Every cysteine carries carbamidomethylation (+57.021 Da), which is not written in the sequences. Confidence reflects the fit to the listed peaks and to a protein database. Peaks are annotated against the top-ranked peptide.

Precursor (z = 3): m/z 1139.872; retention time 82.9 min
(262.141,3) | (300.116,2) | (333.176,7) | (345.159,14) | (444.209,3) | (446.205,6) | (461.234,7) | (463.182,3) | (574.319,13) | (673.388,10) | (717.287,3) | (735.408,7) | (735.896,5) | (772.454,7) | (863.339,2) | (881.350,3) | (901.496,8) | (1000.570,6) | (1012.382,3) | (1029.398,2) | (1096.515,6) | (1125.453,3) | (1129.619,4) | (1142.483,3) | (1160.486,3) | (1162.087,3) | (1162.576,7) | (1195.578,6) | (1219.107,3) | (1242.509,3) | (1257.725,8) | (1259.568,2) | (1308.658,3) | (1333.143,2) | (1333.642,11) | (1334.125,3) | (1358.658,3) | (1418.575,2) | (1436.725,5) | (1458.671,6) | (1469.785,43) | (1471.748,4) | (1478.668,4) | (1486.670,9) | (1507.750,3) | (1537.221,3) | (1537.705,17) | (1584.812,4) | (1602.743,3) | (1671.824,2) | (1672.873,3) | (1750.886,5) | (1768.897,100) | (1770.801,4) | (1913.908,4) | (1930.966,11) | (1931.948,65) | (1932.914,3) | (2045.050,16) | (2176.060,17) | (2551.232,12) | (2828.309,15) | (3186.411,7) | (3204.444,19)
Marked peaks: 1768.897 y16; 1931.948 y17; 1469.785 y13; 3204.444 y28; 2176.060 y19; 2045.050 y18; 2828.309 y24; 345.159 b3; 574.319 y5; 2551.232 y22; 673.388 y6; 1486.670 b13; 1257.725 y11; 901.496 y8; 772.454 y7; 461.234 y4; 735.408 y13^2+; 333.176 y3; 446.205 b4; 1000.570 y9; 1750.886 y16-H2O; 1584.812 y14; 1129.619 y10; 463.182 internal-YPSD; 1219.107 y21^2+; 444.209 y4-NH3; 262.141 y2; 1602.743 y28^2+; 1537.221 y27^2+; 1162.087 y20^2+; 1242.509 b11; 1333.143 y23^2+; 1671.824 y15
Suggested sequence: NVMTGSYNNNFMIYPSDPDKEVEVVLQADK [99%]
Chemical formula: C149H229N37O51S2; Intensity explained: 75%; Backbone bonds with an ion: 25 of 29; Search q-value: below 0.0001; Source protein: Protein phosphatase PP2A regulatory subunit B (SMACR_04241, A0A8S8ZUE0); Protein's organism: Sordaria macrospora; Observed mass: 3416.594 Da; Stretches of unproven order: N1-V2, G5-S6, P18-D19, D29-K30

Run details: The sample was sourced from Sordaria macrospora. Digestion enzyme: trypsin.